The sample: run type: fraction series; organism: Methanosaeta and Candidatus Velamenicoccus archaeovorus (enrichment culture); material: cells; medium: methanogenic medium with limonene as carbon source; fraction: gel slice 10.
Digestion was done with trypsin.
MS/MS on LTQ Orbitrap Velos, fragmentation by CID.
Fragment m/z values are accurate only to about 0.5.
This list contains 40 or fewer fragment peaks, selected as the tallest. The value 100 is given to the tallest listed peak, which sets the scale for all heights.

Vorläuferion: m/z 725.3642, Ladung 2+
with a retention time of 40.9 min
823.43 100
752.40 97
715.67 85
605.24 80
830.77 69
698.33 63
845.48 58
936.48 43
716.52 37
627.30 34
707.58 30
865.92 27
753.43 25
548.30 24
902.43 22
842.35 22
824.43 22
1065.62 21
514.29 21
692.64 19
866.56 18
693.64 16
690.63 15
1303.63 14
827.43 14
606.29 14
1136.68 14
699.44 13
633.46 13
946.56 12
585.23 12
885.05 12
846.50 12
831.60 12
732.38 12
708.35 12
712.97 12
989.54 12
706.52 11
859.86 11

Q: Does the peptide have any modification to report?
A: Modifications to report: none.

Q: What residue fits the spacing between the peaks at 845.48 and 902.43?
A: The interval measures 56.95 and matches glycine (G), residue mass 57.02.

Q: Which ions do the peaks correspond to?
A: 548.30 y(5); 605.24 y(6) +G; 752.40 y(7) +F; 823.43 y(8) +A; 936.48 y(9) +I; 1065.62 y(10) +E; 1136.68 y(11) +A; 633.46 y(12)(2+) +E; 514.29 b(5); 627.30 b(6) +I; 698.33 b(7) +A; 845.48 b(8) +F; 902.43 b(9) +G; 989.54 b(10) +S; 1303.63 b(13) +QDA; 827.43 b(8)-H2O; 606.29 y(6) iso1; 699.44 b(7) iso1; 753.43 y(7) iso1; 824.43 y(8) iso1; 846.50 b(8) iso1

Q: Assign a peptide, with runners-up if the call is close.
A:
- IAEAEIAFGSQDAK | 0.99